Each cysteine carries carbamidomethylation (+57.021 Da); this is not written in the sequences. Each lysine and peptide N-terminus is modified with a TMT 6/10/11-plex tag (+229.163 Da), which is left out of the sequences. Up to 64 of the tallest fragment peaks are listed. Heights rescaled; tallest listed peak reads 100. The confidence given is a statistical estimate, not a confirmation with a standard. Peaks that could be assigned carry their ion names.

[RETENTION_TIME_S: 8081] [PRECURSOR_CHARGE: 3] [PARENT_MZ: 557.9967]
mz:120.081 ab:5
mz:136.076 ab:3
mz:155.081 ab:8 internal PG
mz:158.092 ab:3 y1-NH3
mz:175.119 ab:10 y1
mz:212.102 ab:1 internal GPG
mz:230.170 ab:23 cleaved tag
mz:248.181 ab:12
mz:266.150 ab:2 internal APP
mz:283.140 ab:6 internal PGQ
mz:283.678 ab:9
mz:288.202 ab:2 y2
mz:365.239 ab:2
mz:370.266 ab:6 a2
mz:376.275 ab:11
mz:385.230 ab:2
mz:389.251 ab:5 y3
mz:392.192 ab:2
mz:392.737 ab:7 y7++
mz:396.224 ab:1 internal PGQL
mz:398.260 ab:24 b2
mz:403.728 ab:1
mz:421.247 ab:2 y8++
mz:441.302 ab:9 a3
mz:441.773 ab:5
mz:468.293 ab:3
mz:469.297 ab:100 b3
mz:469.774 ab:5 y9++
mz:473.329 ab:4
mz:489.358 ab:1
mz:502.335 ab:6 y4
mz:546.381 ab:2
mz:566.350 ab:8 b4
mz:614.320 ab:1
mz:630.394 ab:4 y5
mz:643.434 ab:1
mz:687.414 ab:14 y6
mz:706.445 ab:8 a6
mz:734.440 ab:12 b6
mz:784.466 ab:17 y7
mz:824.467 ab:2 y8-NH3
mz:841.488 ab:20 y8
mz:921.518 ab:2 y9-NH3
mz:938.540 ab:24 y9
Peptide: PAAPPAPGPGQLTLR (very high)
PTMs: only the fixed ones | Chemical formula: C73[13C]4H127N20[15N]O20 | Calculated monoisotopic mass: 1670.9671 Da | Explained intensity: 83% | Backbone bonds with an ion: 12 of 14 | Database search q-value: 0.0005 | Source protein: Synaptic vesicle membrane protein VAT-1 homolog (VAT1, Q99536) | Residues: 68-82 | Species: Homo sapiens | Precursor neutral mass: 1670.968 Da | Stretches of unproven order: P1-A2, P5-A6

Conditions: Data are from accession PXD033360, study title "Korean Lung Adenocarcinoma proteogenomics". The sample derives from Homo sapiens. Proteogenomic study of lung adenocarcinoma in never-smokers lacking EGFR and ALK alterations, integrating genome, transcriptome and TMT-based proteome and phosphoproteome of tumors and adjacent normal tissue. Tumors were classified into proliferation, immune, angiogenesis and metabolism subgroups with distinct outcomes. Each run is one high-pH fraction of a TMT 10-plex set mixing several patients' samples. Sample conditions: material: lung tissue; clinical group: never-smoker lung adenocarcinoma without EGFR or ALK alteration; extract: tryptic peptides, high-pH reversed-phase fraction, global proteome; fraction: 22. Digestion protease: trypsin. Which instrument and fragmentation? Q Exactive and HCD.